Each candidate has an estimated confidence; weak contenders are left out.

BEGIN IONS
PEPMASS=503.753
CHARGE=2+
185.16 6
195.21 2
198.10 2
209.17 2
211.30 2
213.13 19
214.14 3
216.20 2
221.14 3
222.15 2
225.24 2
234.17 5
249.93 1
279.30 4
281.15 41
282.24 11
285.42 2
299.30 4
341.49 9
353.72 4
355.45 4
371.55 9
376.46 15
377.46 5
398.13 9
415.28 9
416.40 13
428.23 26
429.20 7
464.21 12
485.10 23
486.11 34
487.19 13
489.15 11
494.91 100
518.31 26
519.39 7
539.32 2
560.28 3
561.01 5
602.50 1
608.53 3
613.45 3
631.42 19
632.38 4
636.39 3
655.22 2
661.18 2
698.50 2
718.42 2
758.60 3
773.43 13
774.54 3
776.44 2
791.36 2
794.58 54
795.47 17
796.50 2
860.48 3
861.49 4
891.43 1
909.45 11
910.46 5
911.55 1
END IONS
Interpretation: PDYLFHSK - 0.99
PTMs: none
Chemical formula: C48H67N11O13
Bond coverage: 7 of 7
Source protein: NAD(P)H-quinone oxidoreductase subunit O (ndhO, P74771)
Organism: Synechocystis sp.
Observed mass: 1005.491 Da
Order not shown by the fragments: none
Annotation: 185.16 (a2) | 213.13 (b2) | 216.20 (y2-H2O) | 234.17 (y2) | 398.13 (y6(2+)) | 489.15 (b4) | 494.91 (prec-H2O(2+)) | 518.31 (y4) | 519.39 (y4 13C) | 613.45 (y5-H2O) | 631.42 (y5) | 632.38 (y5 13C) | 636.39 (b5) | 773.43 (b6) | 774.54 (b6 13C) | 794.58 (y6) | 795.47 (y6 13C) | 860.48 (b7) | 909.45 (y7) | 910.46 (y7 13C)

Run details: Organism of origin: Synechocystis sp. PCC 6803. Anti-FLAG pull-down of SliP4:3xFLAG from solubilised membranes, clear-native/SDS-PAGE, Coomassie-stained bands/spots excised, in-gel trypsin digestion; LTQ Orbitrap Velos with CID ion-trap MS/MS. Peptides were produced with trypsin as the protease. Measured on LTQ Orbitrap Velos. MS2 resolution: low (0.5 m/z tolerance).